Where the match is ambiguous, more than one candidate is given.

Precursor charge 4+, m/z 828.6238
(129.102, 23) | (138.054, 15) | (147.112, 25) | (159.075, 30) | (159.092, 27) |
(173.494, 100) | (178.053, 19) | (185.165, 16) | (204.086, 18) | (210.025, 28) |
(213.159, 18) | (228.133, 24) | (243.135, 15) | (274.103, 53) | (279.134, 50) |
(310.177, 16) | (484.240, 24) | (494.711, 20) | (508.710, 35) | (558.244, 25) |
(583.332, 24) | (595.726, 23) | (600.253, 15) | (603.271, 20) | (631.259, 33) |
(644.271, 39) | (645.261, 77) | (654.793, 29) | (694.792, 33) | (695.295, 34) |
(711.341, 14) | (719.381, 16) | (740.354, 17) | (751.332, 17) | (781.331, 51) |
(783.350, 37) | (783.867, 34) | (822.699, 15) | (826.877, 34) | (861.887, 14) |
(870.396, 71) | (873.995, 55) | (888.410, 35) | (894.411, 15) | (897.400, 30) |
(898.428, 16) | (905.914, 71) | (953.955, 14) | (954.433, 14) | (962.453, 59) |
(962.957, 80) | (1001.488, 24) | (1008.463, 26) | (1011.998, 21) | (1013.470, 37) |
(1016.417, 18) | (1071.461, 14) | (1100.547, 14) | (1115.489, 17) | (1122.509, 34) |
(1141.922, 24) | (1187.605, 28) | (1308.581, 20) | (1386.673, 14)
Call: TGDPSGERN(deam)DC(cam)VVLASSSGLWNNIHC(cam)SSYK - high; TGDPSGER(cit)NDC(cam)VVLASSSGLWNNIHC(cam)SSYK - very low
Localization is not certain.
Mods: deamidation on N9, carbamidomethylation on C11 and carbamidomethylation on C26
Elemental formula: C137H211N41O51S2
Monoisotopic mass: 3310.4619 Da
Cleavages seen: 19 of 29
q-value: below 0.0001
From protein: Macrophage mannose receptor 1 (Mrc1, Q61830)
Protein positions: 1321-1350
Neutral mass: 3310.466 Da
Order not shown by the fragments: T1-G2, P4-C11, S18-G19
Fragment ions (best match):
ion	m/z
y1-H2O	129.102
y1	147.112
b2	159.075
imm(W)	159.092
internal VL-CO	185.165
internal VL	213.159
internal NI	228.133
b3	274.103
y2	310.177
y4	484.240
b11++	595.726
y5	644.271
b12++	645.261
y10++	654.793
b13++	694.792
b13++ isotope	695.295
y11++	711.341
b14++	751.332
y6	781.331
y13++	783.350
y14++	826.877
y15-NH3++	861.887
y15++	870.396
y7	894.411
y16-NH3++	897.400
y16++	905.914
y17-NH3++	953.955
y17++	962.453
y17++ isotope	962.957
y8	1008.463
y18++	1011.998
y27+++	1013.470
y9	1122.509
y10	1308.581

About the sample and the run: The sample was prepared from Mus musculus. Enzyme used for proteolysis: trypsin. Recorded with HCD fragmentation (instrument: Orbitrap Fusion Lumos).